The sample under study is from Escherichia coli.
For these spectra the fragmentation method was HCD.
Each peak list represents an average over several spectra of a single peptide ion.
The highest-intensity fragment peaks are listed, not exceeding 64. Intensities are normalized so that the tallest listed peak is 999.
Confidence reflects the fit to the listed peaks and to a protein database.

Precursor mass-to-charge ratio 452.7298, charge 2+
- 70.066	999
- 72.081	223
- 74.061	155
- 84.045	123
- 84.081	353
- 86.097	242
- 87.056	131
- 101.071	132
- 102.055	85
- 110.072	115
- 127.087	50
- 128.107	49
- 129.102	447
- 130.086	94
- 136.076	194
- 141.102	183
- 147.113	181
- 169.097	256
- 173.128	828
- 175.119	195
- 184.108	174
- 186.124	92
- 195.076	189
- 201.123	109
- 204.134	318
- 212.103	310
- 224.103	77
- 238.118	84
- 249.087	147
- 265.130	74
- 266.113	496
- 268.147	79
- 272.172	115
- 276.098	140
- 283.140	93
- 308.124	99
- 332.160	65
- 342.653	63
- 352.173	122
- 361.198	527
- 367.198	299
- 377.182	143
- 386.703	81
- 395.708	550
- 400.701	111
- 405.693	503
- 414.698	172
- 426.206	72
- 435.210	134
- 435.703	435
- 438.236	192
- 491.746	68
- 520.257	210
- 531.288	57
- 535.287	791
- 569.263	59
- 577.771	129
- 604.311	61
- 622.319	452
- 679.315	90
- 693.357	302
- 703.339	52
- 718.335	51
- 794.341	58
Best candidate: NPASPAYGK
Confidence in the match: 99%
Modified residues: none
Elemental formula: C40H61N11O13
Calculated mass: 903.4450 Da
Intensity explained: 57%
From protein: UPF0441 protein YgiB (ygiB, P0ADT2)
Order taken from the database: none
Peak labels: y1 = 147.113 | y2 = 204.134 | y3 = 367.198 | y4 = 438.236 | y5 = 535.287 | y5²⁺ = 268.147 | y6 = 622.319 | y7 = 693.357 | y8²⁺ = 395.708 | b2 = 212.103 | b3 = 283.140 | y1-H2O = 129.102 | y1-NH3 = 130.086 | y2-H2O = 186.124 | y6-H2O = 604.311 | y8-H2O²⁺ = 386.703 | b2-NH3 = 195.076 | b3-H2O = 265.130 | b3-NH3 = 266.113 | b6-H2O = 520.257 | a1 = 87.056 | a2 = 184.108 | internal PA-CO = 141.102 | internal PA = 169.097 | internal PAY = 332.160 | imm. P = 70.066 | imm. K-NH3 = 84.081 | imm. Y = 136.076